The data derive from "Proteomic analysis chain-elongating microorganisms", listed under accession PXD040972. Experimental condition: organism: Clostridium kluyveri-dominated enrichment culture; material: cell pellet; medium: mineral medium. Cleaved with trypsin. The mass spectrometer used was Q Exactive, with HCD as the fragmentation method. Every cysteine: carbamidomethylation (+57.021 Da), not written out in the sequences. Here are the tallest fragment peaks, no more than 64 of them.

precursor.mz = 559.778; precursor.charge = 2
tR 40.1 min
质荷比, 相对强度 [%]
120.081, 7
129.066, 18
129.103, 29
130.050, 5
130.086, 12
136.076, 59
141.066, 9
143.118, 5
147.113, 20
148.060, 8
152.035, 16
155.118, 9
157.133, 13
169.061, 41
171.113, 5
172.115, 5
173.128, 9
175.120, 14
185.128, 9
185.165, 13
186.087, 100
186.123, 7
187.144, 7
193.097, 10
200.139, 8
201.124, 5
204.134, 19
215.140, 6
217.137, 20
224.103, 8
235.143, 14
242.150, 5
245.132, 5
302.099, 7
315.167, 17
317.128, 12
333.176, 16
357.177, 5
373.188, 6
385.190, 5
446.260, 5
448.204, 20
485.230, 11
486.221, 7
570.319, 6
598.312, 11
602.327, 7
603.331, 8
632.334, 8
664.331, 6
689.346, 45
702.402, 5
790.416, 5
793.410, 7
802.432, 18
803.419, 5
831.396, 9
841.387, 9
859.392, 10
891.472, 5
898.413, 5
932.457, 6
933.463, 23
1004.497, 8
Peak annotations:
int(GA)	129.066
y1-H2O	129.103
y1-NH3	130.086
int(IG-CO)	143.118
y1	147.113
int(AI-CO)	157.133
b2-NH3	169.061
int(IG)	171.113
int(AI)	185.128
b2	186.087
y2-H2O	186.123
y2	204.134
int(MI-CO)	217.137
int(IGA)	242.150
int(MI)	245.132
int(DEG)	302.099
y3-H2O	315.167
b3	317.128
y3	333.176
int(GAID)	357.177
int(QMI)	373.188
y4	448.204
y7	689.346
y8	802.432
y9	933.463
Top candidate: GQMIGAIDEGK
Conf.: 0.99
Mods: none | Elemental formula: C46H79N13O17S | Matched intensity: 57% | Cleavages seen: 7 of 10 | Order not fixed by the main ion series: G1-Q2, G5-I7